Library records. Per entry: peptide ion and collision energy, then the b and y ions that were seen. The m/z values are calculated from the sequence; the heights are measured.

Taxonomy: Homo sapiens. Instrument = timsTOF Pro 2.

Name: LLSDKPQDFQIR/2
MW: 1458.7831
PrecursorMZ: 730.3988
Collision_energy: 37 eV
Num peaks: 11
227.18 787 b2+
429.23 151 b4+
557.33 166 b5+
563.33 605 y4+
654.38 166 b6+
678.36 394 y5+
782.44 666 b7+
806.42 454 y6+
903.47 999 y7+
1031.56 757 y8+
1233.62 711 y10+

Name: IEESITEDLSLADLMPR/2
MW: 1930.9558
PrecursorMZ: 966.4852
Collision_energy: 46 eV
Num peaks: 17
272.17 136 y2+
403.21 329 y3+
459.21 749 b4+
516.30 125 y4+
572.29 295 b5+
631.32 749 y5+
673.34 818 b6+
702.36 261 y6+
815.44 272 y7+
902.48 193 y8+
1015.56 999 y9+
1130.59 738 y10+
1259.63 375 y11+
1360.68 738 y12+
1416.67 114 b13+
1473.76 386 y13+
1560.79 125 y14+

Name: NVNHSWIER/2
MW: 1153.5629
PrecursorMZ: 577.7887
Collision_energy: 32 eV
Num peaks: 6
465.22 186 b4+
603.32 559 y4+
690.36 186 y5+
827.42 999 y6+
941.46 948 y7+
1040.53 186 y8+

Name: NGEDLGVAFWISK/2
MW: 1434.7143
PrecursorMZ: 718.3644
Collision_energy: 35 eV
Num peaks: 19
234.14 703 y2+
301.11 652 b3+
347.23 381 y3+
416.14 652 b4+
529.23 593 b5+
533.31 999 y4+
586.25 313 b6+
680.38 390 y5+
685.32 169 b7+
751.41 719 y6+
756.35 305 b8+
850.48 93 y7+
907.50 982 y8+
1020.59 517 y9+
1089.50 483 b10+
1135.61 372 y10+
1202.58 102 b11+
1264.66 85 y11+
1321.68 102 y12+

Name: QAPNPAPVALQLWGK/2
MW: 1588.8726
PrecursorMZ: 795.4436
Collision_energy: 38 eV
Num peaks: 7
390.21 753 y3+
631.36 298 y5+
744.44 324 y6+
815.48 688 y7+
1011.60 999 y9+
1179.69 311 y11+
1390.78 182 y13+

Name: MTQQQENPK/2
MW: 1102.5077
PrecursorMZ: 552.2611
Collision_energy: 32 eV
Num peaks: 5
244.17 999 y2+
487.25 363 y4+
489.21 348 b4+
871.43 166 y7+
972.47 651 y8+

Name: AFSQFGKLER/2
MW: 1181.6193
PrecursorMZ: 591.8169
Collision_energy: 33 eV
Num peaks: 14
219.11 108 b2+
304.16 192 y2+
306.14 139 b3+
417.25 334 y3+
434.20 31 b4+
545.34 179 y4+
581.27 105 b5+
602.36 999 y5+
749.43 940 y6+
766.39 34 b7+
877.49 111 y7+
879.47 164 b8+
964.52 402 y8+
1111.59 34 y9+

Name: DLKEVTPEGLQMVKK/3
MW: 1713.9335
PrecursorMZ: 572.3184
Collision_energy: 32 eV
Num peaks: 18
275.21 500 y2+
357.21 749 b3+
374.28 612 y3+
485.25 649 b9++
486.26 674 b4+
505.32 300 y4+
515.29 762 y9++
565.82 624 y10++
585.32 787 b5+
633.38 837 y5+
686.37 812 b6+
743.92 524 y13++
746.46 999 y6+
803.48 774 y7+
912.47 450 b8+
932.52 724 y8+
969.49 562 b9+
1029.58 637 y9+